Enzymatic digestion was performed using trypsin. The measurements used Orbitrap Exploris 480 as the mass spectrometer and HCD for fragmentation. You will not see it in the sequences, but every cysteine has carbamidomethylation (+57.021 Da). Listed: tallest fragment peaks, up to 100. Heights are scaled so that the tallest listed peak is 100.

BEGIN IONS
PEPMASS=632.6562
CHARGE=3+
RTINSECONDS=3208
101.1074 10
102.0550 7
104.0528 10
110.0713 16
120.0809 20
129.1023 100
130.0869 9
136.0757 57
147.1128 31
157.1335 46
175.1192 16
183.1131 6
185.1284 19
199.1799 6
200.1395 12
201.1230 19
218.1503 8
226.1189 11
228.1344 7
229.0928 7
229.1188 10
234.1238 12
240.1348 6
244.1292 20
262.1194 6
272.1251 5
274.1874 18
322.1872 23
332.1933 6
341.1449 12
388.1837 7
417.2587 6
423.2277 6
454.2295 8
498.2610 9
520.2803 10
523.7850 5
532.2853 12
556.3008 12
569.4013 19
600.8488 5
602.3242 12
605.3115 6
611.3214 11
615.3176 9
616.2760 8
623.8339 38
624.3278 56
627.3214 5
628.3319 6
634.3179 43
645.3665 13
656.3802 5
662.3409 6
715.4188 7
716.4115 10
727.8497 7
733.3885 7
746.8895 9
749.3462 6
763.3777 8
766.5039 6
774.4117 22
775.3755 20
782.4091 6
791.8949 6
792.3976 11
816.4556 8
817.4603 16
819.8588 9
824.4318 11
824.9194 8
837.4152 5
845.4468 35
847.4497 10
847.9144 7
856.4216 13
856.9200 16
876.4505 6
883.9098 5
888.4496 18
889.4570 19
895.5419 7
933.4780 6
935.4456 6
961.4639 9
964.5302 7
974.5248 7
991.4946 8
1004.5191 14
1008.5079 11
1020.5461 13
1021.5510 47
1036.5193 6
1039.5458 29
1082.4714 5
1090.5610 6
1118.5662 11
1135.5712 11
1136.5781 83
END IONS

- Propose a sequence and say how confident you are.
  1) AIEKADM(+15.99)LYAEIDRNK (confidence 0.99)

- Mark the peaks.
  129.1023: y1-H2O
136.0757: imm. Y
157.1335: a2
845.4468: y7
147.1128: y1
774.4117: y6
244.1292: y2-NH3
775.3755: b7
185.1284: b2
889.4570: b8 isotope
888.4496: b8
856.9200: y14++ isotope
645.3665: y5
856.4216: y14++
532.2853: y4
792.3976: y13++ isotope
1008.5079: y8
611.3214: parent-CH4SO+++
104.0528: imm. M
101.1074: imm. K
130.0869: y1-NH3
991.4946: y8-NH3
102.0550: imm. E
847.9144: y14-NH3++
727.8497: y12++
388.1837: b7++
423.2277: y7++
628.3319: b6
791.8949: y13++
417.2587: y3
Another precursor seems to contribute: KDGFTLAQEVR (2+), giving y1 175.1192, y2 274.1874, y5 602.3242, b7 733.3885, y7 816.4556, y9 1020.5461, y10 1135.5712